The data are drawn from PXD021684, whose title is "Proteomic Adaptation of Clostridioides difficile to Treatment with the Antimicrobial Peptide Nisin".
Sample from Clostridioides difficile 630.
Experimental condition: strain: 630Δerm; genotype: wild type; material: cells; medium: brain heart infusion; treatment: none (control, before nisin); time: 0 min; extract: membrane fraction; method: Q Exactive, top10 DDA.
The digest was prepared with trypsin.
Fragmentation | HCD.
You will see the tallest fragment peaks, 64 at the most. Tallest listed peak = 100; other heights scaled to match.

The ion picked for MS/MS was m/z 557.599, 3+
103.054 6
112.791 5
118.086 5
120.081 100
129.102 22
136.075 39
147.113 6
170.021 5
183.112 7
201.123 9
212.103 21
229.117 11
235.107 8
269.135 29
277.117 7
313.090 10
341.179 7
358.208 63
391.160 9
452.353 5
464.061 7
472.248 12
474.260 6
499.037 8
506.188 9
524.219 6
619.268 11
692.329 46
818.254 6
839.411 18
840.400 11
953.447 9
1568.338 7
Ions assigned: 147.113 is y1 +K, 358.208 is y3 +PN, 472.248 is y4 +N, 692.329 is y6 +GY, 839.411 is y7 +F, 953.447 is y8 +N, 229.117 is b2 +ID, 619.268 is b5 +FEN, 129.102 is y1-H2O, 341.179 is y3-NH3, 201.123 is a2, 212.103 is int. NP, 277.117 is int. FE, 391.160 is int. FEN, 506.188 is int. DFEN, 120.081 is immonium F, 136.075 is immonium Y
Top candidate: IDFENVNFGYNPNK
Confidence: 99%
Modified residues: none | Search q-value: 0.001 | Protein's organism: Clostridioides difficile | Neutral mass: 1669.775 Da | Order not fixed by the main ion series: I1-D2, F3-N5, G9-Y10, P12-N13